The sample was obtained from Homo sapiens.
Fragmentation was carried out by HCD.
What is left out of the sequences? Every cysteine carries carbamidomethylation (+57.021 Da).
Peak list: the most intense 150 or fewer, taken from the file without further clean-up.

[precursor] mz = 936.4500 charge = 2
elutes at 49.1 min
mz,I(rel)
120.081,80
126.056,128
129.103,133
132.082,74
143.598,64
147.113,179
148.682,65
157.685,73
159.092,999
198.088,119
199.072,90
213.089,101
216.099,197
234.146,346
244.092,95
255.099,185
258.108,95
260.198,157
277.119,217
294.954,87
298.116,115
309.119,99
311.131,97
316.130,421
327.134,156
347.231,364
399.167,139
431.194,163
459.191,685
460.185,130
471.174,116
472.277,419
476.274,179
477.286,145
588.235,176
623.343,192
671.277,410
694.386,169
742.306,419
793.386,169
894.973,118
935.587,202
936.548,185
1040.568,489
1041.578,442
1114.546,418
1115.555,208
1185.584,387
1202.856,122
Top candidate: (carb)-VSNSQQAYQEAFEISK (prob. 0.99)
Mods: carbamylation on the N-terminus
Calculated mass: 1870.8697 Da
Precursor error: +8.4 ppm
Matched intensity: 27%
Source protein: 14-3-3 protein beta/alpha (YWHAB, P31946)
Protein positions: 144-159
Order not shown by the fragments: V1-S4, Y8-E10
Peaks accounted for: y1 +K = 147.113, y2 +S = 234.146, y3 +I = 347.231, y4 +E = 476.274, y5 +F = 623.343, y6 +A = 694.386, y9 +YQE = 1114.546, y10 +A = 1185.584, b4 = 431.194, y1-H2O = 129.103, b3-NH3 = 327.134, Imm-F = 120.081, y9 13C = 1115.555